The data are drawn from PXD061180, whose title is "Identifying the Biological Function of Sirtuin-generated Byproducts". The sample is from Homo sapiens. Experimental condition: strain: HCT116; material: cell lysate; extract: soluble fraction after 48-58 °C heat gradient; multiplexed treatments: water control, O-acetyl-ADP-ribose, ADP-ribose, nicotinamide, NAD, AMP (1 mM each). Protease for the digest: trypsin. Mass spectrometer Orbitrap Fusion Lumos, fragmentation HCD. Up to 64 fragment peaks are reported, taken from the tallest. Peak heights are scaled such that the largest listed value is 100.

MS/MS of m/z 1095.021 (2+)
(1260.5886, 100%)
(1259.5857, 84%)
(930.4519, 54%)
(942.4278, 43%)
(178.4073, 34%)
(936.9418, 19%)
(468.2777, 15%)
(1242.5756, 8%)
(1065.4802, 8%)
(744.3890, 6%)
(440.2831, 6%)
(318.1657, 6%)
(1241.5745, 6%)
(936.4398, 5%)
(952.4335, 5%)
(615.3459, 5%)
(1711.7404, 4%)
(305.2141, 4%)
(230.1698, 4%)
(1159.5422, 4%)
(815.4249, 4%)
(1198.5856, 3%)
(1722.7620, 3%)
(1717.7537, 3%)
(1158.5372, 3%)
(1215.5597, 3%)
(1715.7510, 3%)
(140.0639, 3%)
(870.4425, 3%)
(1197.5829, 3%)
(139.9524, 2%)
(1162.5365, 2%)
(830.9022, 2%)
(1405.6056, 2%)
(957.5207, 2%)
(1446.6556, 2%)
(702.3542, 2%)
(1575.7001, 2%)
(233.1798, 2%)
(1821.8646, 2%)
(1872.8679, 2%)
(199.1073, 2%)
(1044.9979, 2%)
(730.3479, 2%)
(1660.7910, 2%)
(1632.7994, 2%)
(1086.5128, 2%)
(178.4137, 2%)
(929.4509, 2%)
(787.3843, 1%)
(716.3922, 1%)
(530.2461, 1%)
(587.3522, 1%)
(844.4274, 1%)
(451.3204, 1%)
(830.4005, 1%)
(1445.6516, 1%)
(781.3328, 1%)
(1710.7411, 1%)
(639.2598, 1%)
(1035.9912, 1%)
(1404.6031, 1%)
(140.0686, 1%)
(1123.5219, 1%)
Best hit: [TMTpro]-YFEADPPGQVAASPDPTT, carrying a sodium ion in place of a proton (+21.982 Da) at an undetermined site [90%]
Protein match: 5-hydroxymethyl-dUMP N-hydrolase (DNPH1, O43598) | Position in protein: 157-174
Annotated peaks: 1260.59 = y13 M+1; 1259.59 = y13; 930.45 = b5; 468.28 = b1; 1242.58 = y13-H2O M+1; 1065.48 = y11; 744.39 = b3; 440.28 = a1; 318.17 = y3; 1241.57 = y13-H2O; 615.35 = b2; 305.21 = cleaved tag; 815.42 = b4; 1162.54 = y12; 1446.66 = y15 M+1; 199.11 = int(PT); 1086.51 = precursor-NH3++; 716.39 = a3; 587.35 = a2; 1445.65 = y15; 781.33 = y8; 639.26 = y6